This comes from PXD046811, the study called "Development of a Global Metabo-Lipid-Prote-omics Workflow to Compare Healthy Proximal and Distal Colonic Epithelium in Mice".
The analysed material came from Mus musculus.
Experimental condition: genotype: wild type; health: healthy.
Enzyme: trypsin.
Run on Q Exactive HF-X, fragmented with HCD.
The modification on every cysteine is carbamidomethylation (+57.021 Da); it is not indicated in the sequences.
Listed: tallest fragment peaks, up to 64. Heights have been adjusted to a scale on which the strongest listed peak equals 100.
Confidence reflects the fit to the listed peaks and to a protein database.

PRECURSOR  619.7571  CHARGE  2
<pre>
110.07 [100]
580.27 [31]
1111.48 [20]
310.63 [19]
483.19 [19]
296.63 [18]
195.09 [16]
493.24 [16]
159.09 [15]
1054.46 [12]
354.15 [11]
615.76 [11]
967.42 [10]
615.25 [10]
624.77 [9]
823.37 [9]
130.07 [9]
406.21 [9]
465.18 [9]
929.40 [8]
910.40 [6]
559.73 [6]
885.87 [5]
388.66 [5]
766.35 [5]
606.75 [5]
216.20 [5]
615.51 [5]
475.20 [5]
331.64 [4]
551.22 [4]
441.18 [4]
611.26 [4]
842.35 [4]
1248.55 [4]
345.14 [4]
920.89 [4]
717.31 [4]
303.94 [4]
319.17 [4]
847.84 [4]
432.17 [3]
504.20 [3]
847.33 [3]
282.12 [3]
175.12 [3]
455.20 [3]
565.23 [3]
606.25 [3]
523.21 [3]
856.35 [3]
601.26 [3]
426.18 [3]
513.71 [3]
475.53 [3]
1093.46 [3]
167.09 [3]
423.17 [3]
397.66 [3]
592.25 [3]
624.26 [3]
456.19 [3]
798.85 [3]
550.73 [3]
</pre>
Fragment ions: b(2) +HG = 195.09 | b(3) +S = 282.12 | b(5) +GS = 426.18 | b(6) +G = 483.19 | b(7) +Q = 611.26 | y(5)-H2O = 523.21 | b(6)-H2O = 465.18 | a(2) = 167.09 | imm H = 110.07
Potential peptides:
* HGSGSGQSSSYGQ	35%
Measured neutral mass: 1237.500 Da